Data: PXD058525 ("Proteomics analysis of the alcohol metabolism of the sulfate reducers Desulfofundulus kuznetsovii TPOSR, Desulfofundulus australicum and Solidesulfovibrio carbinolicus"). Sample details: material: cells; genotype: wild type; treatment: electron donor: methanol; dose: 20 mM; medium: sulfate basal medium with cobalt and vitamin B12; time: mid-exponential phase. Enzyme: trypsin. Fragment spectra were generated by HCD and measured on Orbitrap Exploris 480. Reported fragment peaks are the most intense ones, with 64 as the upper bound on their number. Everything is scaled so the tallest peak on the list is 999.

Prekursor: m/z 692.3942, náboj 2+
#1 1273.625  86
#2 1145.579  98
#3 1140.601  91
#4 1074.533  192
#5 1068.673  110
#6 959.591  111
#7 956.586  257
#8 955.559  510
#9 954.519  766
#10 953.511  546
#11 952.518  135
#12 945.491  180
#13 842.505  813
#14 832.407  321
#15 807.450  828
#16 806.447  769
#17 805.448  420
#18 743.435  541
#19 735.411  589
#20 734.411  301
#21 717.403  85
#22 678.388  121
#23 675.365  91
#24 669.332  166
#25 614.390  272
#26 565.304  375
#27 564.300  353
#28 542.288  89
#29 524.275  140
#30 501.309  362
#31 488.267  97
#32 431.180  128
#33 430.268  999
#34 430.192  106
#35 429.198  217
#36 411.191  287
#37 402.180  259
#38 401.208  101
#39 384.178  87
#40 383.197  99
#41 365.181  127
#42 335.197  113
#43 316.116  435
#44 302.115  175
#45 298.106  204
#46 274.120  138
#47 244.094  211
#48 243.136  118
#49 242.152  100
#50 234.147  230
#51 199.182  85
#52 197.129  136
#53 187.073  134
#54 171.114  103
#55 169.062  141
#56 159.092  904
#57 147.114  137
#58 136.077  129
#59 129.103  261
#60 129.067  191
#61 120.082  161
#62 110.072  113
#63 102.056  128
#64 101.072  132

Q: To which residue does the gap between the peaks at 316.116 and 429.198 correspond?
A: The gap comes to 113.082. The residue that fits is leucine or isoleucine (L/I), residue mass 113.084.

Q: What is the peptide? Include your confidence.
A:
1. EGELLVELAPVSK (confidence 99%)

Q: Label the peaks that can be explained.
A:
| m/z | ion |
|---|---|
| 102.056 | a1 |
| 129.103 | y1-18 |
| 147.114 | y1 |
| 169.062 | b2-18 |
| 187.073 | b2 |
| 234.147 | y2 |
| 298.106 | b3-18 |
| 316.116 | b3 |
| 401.208 | a4 |
| 411.191 | b4-18 |
| 429.198 | b4 |
| 430.268 | y4 |
| 501.309 | y5 |
| 524.275 | b5-18 |
| 542.288 | b5 |
| 614.390 | y6 |
| 743.435 | y7 |
| 842.505 | y8 |
| 954.519 | b9 |
| 1068.673 | y10 |
Another precursor seems to contribute: GADWFAGIGTATSK, 2+, precursor 691.34. Ions: b2 129.067, b3 244.094, y3 335.197, y6 564.300, y8 734.411, y9 805.448, y10 952.518